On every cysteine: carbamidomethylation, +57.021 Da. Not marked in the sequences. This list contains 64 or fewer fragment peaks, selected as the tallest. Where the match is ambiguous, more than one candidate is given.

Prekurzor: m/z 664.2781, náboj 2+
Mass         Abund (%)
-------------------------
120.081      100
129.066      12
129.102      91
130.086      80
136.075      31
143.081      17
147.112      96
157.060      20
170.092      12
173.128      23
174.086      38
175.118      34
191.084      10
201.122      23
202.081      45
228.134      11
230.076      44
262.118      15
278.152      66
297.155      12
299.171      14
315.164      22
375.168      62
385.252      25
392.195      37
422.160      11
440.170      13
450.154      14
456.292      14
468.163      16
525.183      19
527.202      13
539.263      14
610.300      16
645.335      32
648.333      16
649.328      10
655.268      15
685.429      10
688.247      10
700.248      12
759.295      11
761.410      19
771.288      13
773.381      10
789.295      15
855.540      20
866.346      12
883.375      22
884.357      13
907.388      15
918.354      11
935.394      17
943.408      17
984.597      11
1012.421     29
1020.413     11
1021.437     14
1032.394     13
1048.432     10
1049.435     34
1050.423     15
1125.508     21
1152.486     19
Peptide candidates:
1. NSLESYAFNMK, carrying an aluminium ion in place of three protons (+23.958 Da) at an undetermined site, probability 0.90
Source protein: Heat shock cognate 71 kDa protein (Hspa8, P63017)
Position in protein: 540-550
Precursor neutral mass: 1326.542 Da
Fragment annotation:
y1+	147.112
y2+	278.152
y3+	392.195
y4+	539.263
y5+	610.300
b2+	202.081
b3+	315.164
b4+	468.163
b7+	789.295
y1-H2O+	129.102
y1-NH3+	130.086
y3-NH3+	375.168
b3-H2O+	297.155
b4-H2O+	450.154
b6-H2O+	700.248
b7-H2O+	771.288
b8-H2O+	918.354
b9-H2O+	1032.394
a2+	174.086
a4+	440.170
p-H2O++	655.268
int. SL-CO	173.128
int. SL	201.122
int. FN	262.118
imm(F)	120.081
imm(Y)	136.075

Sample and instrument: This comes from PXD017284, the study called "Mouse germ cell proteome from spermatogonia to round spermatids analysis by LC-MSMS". The biological source of the sample is Mus musculus. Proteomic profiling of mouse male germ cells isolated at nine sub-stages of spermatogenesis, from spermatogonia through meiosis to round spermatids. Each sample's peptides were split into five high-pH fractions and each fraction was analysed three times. Experimental condition: material: male germ cells; fraction: fraction 3. The protease used was trypsin. Instrument and fragmentation method: Q Exactive HF, HCD.